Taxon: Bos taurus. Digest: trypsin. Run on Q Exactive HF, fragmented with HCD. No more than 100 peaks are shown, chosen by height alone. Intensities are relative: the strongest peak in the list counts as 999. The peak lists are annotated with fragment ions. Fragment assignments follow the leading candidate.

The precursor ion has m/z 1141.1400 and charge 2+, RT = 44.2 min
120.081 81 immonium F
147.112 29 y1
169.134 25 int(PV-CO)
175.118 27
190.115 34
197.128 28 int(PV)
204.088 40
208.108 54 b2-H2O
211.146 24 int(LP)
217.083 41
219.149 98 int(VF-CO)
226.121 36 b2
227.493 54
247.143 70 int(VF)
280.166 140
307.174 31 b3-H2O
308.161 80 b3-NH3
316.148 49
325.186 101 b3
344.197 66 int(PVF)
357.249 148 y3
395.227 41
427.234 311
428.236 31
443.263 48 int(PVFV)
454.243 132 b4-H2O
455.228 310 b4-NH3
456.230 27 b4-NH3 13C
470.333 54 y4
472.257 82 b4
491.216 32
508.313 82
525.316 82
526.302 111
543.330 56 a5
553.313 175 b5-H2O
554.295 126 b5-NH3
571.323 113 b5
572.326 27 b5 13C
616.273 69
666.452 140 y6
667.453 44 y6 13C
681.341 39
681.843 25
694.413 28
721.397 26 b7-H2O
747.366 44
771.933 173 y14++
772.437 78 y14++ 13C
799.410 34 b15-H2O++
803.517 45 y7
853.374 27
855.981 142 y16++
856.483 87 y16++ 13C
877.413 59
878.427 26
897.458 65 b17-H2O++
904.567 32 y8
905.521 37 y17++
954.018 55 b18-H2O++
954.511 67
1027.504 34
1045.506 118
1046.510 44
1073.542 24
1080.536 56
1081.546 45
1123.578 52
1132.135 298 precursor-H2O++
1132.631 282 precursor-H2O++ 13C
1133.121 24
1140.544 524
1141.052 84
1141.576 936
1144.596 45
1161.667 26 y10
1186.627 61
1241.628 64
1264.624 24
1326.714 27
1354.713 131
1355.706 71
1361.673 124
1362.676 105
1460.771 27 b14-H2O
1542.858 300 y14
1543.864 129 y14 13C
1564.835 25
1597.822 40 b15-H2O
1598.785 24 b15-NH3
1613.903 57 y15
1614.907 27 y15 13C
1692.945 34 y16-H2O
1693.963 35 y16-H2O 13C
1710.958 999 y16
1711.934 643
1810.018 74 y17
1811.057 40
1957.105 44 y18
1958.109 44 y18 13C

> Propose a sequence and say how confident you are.
QPVFVPAPGQVQETHPVLPLK, 99%

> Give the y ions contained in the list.
y1, y3, y4, y6, y7, y8, y10, y14, y15, y16, y17 and y18.

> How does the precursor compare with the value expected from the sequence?
The mass error is +1.1 ppm, as the calculated m/z is 1141.1388.